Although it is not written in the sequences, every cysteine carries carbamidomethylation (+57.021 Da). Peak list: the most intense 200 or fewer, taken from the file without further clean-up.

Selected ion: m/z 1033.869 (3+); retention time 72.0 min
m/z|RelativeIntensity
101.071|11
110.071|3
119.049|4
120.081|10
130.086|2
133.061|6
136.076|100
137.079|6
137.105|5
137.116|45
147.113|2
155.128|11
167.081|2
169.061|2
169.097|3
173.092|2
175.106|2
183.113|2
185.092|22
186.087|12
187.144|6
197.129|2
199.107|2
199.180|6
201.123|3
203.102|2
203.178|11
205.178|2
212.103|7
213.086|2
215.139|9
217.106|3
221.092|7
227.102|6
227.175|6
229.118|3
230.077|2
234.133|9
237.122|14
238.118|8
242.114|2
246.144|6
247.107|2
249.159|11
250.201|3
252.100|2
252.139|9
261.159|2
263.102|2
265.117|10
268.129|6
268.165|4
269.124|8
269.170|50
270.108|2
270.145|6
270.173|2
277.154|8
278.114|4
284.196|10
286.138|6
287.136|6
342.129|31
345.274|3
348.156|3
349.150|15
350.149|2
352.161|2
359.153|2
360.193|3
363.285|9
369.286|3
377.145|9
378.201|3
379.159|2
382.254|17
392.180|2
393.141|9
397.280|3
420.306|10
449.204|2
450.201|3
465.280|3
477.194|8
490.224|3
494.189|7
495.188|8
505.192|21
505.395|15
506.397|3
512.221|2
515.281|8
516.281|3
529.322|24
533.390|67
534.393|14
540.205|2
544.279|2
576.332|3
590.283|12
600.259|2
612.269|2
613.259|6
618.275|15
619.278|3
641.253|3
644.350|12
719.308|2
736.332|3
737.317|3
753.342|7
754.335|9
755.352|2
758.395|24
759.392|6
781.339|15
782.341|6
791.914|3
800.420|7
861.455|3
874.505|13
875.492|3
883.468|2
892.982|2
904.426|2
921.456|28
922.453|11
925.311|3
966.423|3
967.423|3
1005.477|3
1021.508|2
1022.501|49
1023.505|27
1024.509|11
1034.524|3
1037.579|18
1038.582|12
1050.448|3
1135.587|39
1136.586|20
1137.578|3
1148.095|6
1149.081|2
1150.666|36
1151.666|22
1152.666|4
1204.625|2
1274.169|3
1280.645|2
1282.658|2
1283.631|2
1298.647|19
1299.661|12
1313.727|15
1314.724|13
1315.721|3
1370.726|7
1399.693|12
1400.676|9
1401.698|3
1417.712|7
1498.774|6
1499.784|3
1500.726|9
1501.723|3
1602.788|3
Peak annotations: Imm-Y 136.076 | b5 533.390 | y2 269.170 | y8 1022.501 | y1-H2O 137.116 | y9 1135.587 | b10 1150.666 | PED internal 342.129 | y7 921.456 | y8 M+1 1023.505 | y6 758.395 | y4 529.322 | b10 M+1 1151.666 | TT-H2O internal 185.092 | PEDY internal 505.192 | y9 M+1 1136.586 | y10 1298.647 | b9 1037.579 | y3 382.254 | PEDYL internal 618.275 | YGQ internal 349.150 | PEDYLY internal 781.339 | b11 1313.727 | a5 505.395 | b5 M+1 534.393 | TY-CO internal 237.122 | b11 M+1 1314.724 | b8 874.505 | GQ internal 186.087 | y10 M+1 1299.661 | y5 644.350 | b9 M+1 1038.582 | y11 1399.693 | y1 155.128 | YL-CO internal 249.159 | Imm-Q 101.071 | y7 M+1 922.453 | y8 M+2 1024.509 | b4 420.306 | TY internal 265.117 | LLG internal 284.196 | Imm-F 120.081 | YND internal 393.141 | NDF internal 377.145 | y12 1500.726 | y2-NH3 252.139 | LT internal 215.139 | b3 363.285 | YL internal 277.154 | GQT-H2O internal 269.124 | b12 1370.726 | TYND internal 494.189 | YG internal 221.092 | b14++ 800.420 | LT-CO internal 187.144 | Imm-Y M+1 137.079 | LL internal 227.175 | PE internal 227.102 | PEDYLY internal M+1 782.341 | y6 M+1 759.392 | LL-CO internal 199.180 | GQT internal 287.136 | b10 M+2 1152.666 | GLP internal 268.165 | YN internal 278.114 | y12 M+1 1501.723 | LLGL internal 397.280 | TYL-H2O internal 360.193 | PEDYL internal M+1 619.278 | YGQT internal 450.201 | y8-NH3 1005.477 | b3-H2O 345.274 | b2 250.201 | TYL internal 378.201 | b11 M+2 1315.721 | a5 M+1 506.397 | b14-NH3++ 791.914 | TYN internal 379.159 | DYL internal 392.180 | y10-H2O 1280.645 | PE-CO internal 199.107 | y7-NH3 904.426 | y2 M+1 270.173 | TT-CO internal 175.106 | TY-H2O internal 247.107 | ND internal 230.077 | YNDF internal 540.205 | DF internal 263.102 | FI internal 261.159 | TT internal 203.102 | LT-H2O internal 197.129
Top candidate: K[+8.0142]LLGLPEDYLYGQTTTYLTYNDFINK[+8.0142], very strong
Matched intensity: 80%; Cleavages seen: 21 of 25; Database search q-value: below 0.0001; Protein: DNA topoisomerase 2-alpha (TOP2A, P11388); Species: Homo sapiens; Precursor neutral mass: 3098.585 Da; Order not fixed by the main ion series: K1-L2, P6-D8, Q13-T14

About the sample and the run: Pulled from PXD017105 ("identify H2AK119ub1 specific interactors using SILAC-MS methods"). The sample was taken from Homo sapiens. Protease used: trypsin. Spectra from Q Exactive, fragmentation method HCD.